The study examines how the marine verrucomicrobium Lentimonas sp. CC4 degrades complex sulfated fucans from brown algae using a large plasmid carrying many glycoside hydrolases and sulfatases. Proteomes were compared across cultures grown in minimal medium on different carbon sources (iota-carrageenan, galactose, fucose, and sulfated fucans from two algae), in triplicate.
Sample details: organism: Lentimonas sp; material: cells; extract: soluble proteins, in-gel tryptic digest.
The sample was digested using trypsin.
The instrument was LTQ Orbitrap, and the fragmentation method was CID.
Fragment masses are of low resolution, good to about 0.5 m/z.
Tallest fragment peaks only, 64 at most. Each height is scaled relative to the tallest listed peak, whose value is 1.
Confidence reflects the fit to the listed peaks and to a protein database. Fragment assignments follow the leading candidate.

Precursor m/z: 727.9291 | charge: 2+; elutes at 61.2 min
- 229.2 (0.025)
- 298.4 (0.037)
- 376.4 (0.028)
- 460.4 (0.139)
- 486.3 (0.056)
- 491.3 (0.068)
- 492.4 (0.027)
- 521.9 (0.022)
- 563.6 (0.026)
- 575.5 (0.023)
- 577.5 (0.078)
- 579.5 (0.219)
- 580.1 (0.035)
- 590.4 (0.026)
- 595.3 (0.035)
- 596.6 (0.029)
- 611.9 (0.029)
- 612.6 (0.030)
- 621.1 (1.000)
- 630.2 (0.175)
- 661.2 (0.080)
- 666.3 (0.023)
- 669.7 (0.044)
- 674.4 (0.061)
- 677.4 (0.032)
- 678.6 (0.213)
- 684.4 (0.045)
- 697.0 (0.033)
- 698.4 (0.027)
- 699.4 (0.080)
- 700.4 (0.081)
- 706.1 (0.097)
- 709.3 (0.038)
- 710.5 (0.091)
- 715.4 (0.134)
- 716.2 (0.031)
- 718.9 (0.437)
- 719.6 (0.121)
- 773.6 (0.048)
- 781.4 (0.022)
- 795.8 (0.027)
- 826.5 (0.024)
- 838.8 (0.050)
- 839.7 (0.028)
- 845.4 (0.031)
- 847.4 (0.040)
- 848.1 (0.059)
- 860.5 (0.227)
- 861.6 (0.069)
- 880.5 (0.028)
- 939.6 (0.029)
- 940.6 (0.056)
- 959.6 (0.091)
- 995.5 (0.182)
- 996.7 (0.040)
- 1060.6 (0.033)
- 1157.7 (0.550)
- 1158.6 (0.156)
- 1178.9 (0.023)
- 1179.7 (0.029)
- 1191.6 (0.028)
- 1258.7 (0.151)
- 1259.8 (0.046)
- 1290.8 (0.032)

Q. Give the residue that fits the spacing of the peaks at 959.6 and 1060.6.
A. With a residue mass of 101.0, threonine (T) matches the gap of 101.0.

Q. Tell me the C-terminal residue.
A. Lysine (K)

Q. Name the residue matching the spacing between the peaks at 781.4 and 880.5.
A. The gap is 99.1, which matches valine (V), residue mass 99.1.

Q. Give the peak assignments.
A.
y2-NH3 229.2
y4 460.4
b6-H2O 577.5
y11++ 579.5
b6 595.3
y12-H2O++ 621.1
y12++ 630.2
y6 674.4
y13++ 678.6
p-H2O++ 718.9
b8 781.4
y8 860.5
y8 isotope 861.6
b9 880.5
y9 959.6
b10 995.5
b10 isotope 996.7
y10 1060.6
y11 1157.7
y11 isotope 1158.6
y12 1258.7
y12 isotope 1259.8
b13-H2O 1290.8

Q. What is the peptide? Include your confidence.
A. VPTPTVSVVDLTVK
Est. probability: 99%